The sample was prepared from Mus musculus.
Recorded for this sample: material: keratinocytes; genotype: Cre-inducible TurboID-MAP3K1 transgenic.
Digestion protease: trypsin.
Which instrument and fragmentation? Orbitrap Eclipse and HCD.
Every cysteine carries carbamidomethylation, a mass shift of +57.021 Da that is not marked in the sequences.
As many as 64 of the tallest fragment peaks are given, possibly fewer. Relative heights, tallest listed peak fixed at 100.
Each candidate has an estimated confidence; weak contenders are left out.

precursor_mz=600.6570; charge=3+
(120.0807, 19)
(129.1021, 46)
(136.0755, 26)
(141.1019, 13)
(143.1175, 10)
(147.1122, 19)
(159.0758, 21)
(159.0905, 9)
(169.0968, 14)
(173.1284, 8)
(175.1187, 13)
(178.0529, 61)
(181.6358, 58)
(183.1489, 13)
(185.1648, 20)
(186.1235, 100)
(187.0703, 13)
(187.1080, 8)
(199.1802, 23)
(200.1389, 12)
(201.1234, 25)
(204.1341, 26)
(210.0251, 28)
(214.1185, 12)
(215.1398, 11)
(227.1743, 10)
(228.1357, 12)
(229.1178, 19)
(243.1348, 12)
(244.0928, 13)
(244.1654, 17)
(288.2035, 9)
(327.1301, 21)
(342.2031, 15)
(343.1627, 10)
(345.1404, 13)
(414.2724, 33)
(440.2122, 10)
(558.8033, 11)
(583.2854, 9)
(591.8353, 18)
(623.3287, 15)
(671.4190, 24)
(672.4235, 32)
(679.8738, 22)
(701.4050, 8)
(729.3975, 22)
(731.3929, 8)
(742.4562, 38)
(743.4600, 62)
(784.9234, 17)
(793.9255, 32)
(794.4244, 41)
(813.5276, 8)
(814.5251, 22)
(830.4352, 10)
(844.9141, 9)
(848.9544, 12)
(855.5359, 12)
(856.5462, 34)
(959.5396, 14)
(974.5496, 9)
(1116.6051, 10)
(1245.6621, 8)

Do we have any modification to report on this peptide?
No modifications to list.

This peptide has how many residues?
Its length is 16 residues.

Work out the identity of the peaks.
147.1122 y1, 204.1341 y2, 414.2724 y4, 701.4050 y6, 830.4352 y7, 1116.6051 y10, 558.8033 y10 2+, 1245.6621 y11, 623.3287 y11 2+, 679.8738 y12 2+, 729.3975 y13 2+, 793.9255 y14 2+, 214.1185 b2, 343.1627 b3, 129.1021 y1-H2O, 187.1080 y2-NH3, 342.2031 y6-H2O 2+, 784.9234 y14-H2O 2+, 186.1235 a2, 159.0905 imm. W, 794.4244 y14 2+ M+1

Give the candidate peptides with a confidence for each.
NVEVIESAKEWTPLGK (99%)

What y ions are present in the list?
y1, y2, y4, y6, y7, y10, y11, y12, y13 and y14.